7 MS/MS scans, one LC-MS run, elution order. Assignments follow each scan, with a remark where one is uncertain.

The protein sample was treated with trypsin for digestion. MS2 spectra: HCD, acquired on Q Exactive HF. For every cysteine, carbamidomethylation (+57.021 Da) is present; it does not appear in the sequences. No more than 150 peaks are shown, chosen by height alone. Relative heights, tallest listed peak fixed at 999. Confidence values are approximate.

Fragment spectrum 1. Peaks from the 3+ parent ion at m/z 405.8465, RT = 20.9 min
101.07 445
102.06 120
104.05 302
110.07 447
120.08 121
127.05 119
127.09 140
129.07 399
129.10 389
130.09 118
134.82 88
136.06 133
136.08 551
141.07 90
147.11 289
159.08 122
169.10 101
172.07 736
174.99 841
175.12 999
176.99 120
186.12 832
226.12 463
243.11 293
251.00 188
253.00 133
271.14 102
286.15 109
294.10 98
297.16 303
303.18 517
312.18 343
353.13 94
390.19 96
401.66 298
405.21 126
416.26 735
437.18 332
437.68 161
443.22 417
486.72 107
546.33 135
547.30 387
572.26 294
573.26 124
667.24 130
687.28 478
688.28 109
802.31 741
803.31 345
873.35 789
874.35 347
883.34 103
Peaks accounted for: y1 (175.12), y7 (873.35), y6 (802.31), internal GN (172.07), y5 (687.28), H immonium (110.07), a2 (101.07), y3 (443.22), b2 (129.07), y7 13C (874.35), y6 13C (803.31), y2 (312.18), y7(2+) (437.18), M immonium (104.05), y6(2+) (401.66), y4 (572.26), b3 (243.11), y7(2+) 13C (437.68), y4 13C (573.26), E immonium (102.06), y5 13C (688.28), internal GNV (271.14)
Call: AGNVADDEMHR picked at isotope +1 (confidence 99%)

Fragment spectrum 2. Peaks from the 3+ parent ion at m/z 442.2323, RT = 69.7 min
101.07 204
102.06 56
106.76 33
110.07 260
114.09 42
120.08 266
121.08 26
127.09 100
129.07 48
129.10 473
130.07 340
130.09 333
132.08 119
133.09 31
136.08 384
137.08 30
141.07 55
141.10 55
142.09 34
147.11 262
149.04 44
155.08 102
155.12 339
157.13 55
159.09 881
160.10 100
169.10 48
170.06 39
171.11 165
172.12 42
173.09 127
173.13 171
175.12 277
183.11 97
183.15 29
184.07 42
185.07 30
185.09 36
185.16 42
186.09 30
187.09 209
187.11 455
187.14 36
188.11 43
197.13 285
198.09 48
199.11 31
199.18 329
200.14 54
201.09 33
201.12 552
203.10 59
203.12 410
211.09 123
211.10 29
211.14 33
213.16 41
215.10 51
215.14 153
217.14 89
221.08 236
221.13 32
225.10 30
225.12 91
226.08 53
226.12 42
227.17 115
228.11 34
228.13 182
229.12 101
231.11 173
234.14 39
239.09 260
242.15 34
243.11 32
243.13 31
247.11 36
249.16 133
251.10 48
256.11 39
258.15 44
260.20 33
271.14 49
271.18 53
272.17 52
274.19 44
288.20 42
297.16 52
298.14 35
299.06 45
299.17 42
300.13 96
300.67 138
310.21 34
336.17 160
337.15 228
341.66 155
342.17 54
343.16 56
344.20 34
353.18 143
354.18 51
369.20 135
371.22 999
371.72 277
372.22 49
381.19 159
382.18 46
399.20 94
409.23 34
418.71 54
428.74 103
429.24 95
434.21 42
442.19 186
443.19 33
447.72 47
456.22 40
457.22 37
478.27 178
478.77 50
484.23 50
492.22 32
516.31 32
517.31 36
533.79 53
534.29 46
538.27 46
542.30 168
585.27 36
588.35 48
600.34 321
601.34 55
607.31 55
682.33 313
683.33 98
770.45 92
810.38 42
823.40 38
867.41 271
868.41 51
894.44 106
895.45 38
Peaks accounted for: a2 (203.12), y6 (682.33), y1 (175.12), y9 (867.41), H immonium (110.07), b2 (231.11), y6(2+) (341.66), y3 (369.20), y6 13C (683.33), y6(2+) 13C (342.17), y9 13C (868.41), y4 (484.23), y9(2+) (434.21), y8 (810.38), y5 (585.27), b3 (344.20)
Call: VMLLGGAPTDGHR picked at isotope +1 (confidence 90%)

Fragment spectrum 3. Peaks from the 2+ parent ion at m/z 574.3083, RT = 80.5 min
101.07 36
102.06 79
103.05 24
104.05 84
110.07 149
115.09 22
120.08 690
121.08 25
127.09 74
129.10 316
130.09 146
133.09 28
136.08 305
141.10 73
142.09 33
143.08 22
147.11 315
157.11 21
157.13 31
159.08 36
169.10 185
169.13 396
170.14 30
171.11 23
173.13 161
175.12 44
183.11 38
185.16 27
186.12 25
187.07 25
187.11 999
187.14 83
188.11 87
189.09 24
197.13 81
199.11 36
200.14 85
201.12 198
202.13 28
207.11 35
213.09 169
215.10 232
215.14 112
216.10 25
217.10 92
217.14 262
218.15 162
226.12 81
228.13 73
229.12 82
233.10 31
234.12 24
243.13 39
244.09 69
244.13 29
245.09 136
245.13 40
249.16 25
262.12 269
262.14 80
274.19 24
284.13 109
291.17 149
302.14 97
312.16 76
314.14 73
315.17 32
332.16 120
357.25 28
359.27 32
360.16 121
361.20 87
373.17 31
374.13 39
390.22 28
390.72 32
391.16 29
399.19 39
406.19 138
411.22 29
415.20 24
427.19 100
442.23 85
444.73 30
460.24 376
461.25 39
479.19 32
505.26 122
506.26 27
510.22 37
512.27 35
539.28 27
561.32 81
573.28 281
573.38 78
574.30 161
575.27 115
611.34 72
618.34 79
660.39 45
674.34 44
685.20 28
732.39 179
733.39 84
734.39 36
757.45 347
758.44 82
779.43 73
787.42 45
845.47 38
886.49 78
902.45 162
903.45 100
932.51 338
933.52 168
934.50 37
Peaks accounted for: a2 (187.11), y9 (932.51), y1-18 (129.10), y1 (147.11), b2 (215.10), y7 (732.39), y9 13C (933.52), y3 (291.17), y1-17 (130.09), y4 (406.19), y5 (505.26), b3-18 (284.13), b3 (302.14), a2 13C (188.11), internal NLVD (442.23), y7 13C (733.39), y6 (618.34), y8 (845.47), y7 13C2 (734.39), internal SLN (315.17), y5-18(2+) (244.13)
Call: DVSLNLVDGSK picked at isotope +1 (confidence 90%)

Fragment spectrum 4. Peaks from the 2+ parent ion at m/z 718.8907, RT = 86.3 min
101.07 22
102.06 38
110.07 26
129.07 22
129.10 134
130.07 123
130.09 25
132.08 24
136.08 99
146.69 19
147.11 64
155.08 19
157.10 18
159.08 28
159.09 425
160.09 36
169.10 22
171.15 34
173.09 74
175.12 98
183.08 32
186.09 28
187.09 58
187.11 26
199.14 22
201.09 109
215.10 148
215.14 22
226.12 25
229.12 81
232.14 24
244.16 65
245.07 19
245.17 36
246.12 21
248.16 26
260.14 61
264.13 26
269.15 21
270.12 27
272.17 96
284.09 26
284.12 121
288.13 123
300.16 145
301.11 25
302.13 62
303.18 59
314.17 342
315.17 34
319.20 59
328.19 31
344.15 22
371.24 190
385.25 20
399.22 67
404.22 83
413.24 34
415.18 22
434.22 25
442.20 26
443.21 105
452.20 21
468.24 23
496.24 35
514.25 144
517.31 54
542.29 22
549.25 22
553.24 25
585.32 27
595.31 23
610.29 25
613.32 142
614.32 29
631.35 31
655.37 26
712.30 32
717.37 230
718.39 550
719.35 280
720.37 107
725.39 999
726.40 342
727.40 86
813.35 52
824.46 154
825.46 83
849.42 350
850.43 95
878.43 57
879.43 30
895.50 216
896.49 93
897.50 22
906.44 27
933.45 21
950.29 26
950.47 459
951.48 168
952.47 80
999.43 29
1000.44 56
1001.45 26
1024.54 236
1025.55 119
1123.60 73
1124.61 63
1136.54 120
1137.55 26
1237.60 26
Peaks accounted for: y7 (725.39), b3 (314.17), y7 13C (726.40), y10 (1024.54), y9 (895.50), y3 (371.24), y8 (824.46), b2 (215.10), internal VEA (300.16), b6 (613.32), y10 13C (1025.55), internal DVVE (443.21), y1 (175.12), y2 (272.17), y7 13C2 (727.40), y8-17(2+) (404.22), y11 (1123.60), internal VVEA (399.22), E immonium (102.06), b3 13C (315.17), b4 (413.24), internal VVE (328.19), b6 13C (614.32), a6 (585.32), a2 (187.11), b6-18 (595.31), b5 (542.29), a4 (385.25)
Call: VDVVEAVPAADVPR (confidence 99%)
Specificity: one end was not made by the enzyme

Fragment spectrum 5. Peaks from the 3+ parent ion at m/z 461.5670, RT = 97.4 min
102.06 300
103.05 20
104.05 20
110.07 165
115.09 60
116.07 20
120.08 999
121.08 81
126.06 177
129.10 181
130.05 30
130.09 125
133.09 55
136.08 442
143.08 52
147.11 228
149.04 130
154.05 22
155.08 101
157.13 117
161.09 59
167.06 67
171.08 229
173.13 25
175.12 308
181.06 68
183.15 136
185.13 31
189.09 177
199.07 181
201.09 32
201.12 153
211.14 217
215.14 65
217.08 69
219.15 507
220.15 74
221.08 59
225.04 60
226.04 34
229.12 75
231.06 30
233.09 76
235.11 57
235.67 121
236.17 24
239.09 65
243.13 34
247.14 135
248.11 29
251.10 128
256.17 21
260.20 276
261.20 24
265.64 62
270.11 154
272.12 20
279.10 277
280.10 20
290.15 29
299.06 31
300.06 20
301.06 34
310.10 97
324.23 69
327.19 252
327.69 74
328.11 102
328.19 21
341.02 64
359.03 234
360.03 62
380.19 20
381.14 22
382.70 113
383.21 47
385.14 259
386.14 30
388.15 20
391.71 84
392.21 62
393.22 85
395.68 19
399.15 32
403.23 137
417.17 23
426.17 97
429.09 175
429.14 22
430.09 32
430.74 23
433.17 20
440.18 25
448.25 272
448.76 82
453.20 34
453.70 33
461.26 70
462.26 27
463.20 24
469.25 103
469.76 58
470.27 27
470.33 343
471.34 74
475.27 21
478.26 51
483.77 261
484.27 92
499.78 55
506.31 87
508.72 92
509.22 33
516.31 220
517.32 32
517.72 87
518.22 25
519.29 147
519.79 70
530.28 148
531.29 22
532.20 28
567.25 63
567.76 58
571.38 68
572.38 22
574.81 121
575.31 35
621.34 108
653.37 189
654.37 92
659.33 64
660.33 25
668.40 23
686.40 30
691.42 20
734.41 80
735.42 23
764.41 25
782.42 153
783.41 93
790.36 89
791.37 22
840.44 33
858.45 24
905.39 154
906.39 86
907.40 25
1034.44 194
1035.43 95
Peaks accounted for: F immonium (120.08), Y immonium (136.08), y4 (470.33), b2 (279.10), y2 (260.20), internal PGDD (385.14), y1 (147.11), y1-18 (129.10), internal PGD (270.11), a2 (251.10), y1-17 (130.09), y4(2+) (235.67), y9-18(2+) (469.25), b3 (426.17), F immonium 13C (121.08), y4 13C (471.34), internal PII (324.23), y5 (571.38), y9-18(2+) 13C (469.76), y9(2+) (478.26), y8-18 (840.44), y6 (686.40), internal PGDD 13C (386.14), y8 (858.45), y4(2+) 13C (236.17), y2 13C (261.20), internal DFPG (417.17), y6-18 (668.40), y5 13C (572.38), b2 13C (280.10)
Call: YDFPGDDTPIIK picked at isotope +2 (confidence 90%)

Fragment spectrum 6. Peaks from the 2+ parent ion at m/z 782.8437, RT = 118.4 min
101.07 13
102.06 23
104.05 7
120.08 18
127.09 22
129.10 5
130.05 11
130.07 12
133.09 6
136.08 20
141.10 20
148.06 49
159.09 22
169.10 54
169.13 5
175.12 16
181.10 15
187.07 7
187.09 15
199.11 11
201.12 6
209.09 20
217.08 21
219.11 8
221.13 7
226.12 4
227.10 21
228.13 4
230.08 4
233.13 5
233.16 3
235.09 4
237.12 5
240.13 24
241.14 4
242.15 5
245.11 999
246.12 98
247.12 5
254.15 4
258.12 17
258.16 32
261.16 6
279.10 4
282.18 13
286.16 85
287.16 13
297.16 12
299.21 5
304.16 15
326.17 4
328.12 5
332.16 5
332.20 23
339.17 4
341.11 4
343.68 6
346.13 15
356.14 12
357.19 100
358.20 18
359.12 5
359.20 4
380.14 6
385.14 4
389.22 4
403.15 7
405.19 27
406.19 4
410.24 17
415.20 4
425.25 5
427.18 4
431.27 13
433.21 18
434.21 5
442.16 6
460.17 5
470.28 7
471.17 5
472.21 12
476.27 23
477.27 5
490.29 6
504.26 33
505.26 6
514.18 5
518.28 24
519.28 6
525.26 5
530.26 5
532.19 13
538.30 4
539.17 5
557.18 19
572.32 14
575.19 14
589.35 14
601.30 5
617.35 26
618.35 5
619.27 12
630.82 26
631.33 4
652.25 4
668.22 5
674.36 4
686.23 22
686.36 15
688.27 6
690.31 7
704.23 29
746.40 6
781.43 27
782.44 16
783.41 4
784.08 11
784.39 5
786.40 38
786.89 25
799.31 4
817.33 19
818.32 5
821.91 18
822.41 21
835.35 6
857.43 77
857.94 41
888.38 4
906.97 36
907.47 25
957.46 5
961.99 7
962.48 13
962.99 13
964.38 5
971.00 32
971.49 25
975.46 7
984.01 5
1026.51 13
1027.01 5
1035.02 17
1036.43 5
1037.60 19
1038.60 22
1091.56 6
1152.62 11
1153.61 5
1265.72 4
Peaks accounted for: y2 (245.11), b3 (357.19), y2 13C (246.12), b2 (286.16), y1 (148.06), b4 (504.26), a2 (258.16), internal WAF (405.19), b5 (617.35), internal WAFL (518.28), internal AFL (332.20), E immonium (102.06), a4 (476.27), W immonium (159.09), y2-18 (227.10), internal TD (217.08), b3 13C (358.20), F immonium (120.08), internal FLGD (433.21), internal WA (258.12), internal ETD (346.13), a5 (589.35), b2 13C (287.16), y3-18 (356.14), y1-18 (130.05), internal AF (219.11), b9 (975.46), internal GE (187.07), internal DGET (403.15), internal FL (261.16), b4 13C (505.26), internal WAFL 13C (519.28), internal ETD-18 (328.12), b5 13C (618.35), y2 13C2 (247.12), a4 13C (477.27), internal GDGE (359.12), internal FLGD 13C (434.21), y4-18 (471.17), b6 (674.36), internal AFLG (389.22), internal GDG (230.08), internal WAF 13C (406.19), internal FL-28 (233.16)
Call: VWAFLGDGETDEPE (confidence 90%)
Specificity: one end was not made by the enzyme

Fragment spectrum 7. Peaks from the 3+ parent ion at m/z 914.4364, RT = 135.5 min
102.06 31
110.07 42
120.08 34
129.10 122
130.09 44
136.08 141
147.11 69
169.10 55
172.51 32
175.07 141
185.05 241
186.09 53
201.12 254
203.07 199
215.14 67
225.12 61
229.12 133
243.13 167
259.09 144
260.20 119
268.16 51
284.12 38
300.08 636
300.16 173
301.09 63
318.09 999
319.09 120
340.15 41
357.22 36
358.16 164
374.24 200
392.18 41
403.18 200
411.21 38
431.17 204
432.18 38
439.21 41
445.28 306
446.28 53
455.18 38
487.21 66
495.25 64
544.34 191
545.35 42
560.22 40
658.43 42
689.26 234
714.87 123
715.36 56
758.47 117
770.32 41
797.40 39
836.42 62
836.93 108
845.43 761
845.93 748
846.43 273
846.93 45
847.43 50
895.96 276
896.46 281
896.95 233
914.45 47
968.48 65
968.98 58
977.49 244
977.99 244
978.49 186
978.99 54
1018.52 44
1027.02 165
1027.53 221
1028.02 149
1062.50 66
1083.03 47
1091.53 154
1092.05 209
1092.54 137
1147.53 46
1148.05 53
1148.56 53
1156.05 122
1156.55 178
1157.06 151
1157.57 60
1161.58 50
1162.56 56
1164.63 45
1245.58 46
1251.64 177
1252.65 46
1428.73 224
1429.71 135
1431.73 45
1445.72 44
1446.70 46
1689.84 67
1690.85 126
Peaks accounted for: b3 (318.09), y15(2+) (845.43), y15(2+) 13C (845.93), b3-18 (300.08), y4 (445.28), y16(2+) 13C (896.46), y16(2+) (895.96), y15(2+) 13C2 (846.43), internal DI-28 (201.12), y17(2+) (977.49), y17(2+) 13C (977.99), b2-18 (185.05), b6 (689.26), b4 (431.17), a4 (403.18), y3 (374.24), b2 (203.07), y5 (544.34), y17(2+) 13C2 (978.49), y20(2+) 13C (1156.55), internal IE (243.13), y18(2+) (1027.02), internal DIE (358.16), y19(2+) (1091.53), y20(2+) 13C2 (1157.06), internal EE (259.09), Y immonium (136.08), a2 (175.07), y13 (1429.71), internal DI (229.12), y15 13C (1690.85), y1-18 (129.10), y20(2+) (1156.05), b3 13C (319.09), y2 (260.20), y7 (758.47), y15-17(2+) (836.93), y1 (147.11), internal TI (215.14), y15 (1689.84), internal DIEE (487.21), y17-18(2+) (968.48), b3-18 13C (301.09), y15-18(2+) (836.42), internal IE-18 (225.12), y20(2+) 13C3 (1157.57), y17-18(2+) 13C (968.98), y13(2+) (715.36), y17(2+) 13C3 (978.99), internal AN (186.09), y4 13C (446.28), y19-17(2+) (1083.03), y20-17(2+) (1147.53), y15(2+) 13C3 (846.93), y10 (1164.63), y1-17 (130.09), y18-17(2+) (1018.52), y5 13C (545.35), H immonium (110.07), internal DIE-18 (340.15), b7-18 (770.32), b5 (560.22), b4 13C (432.18), y3-17 (357.22), F immonium (120.08), E immonium (102.06)
Call: DSDIEEVYTP[Oxidation]FGHADYQTIVANIK (confidence 40%) or DSDIEEVYTPFGH[Oxidation]ADYQTIVANIK (confidence 10%)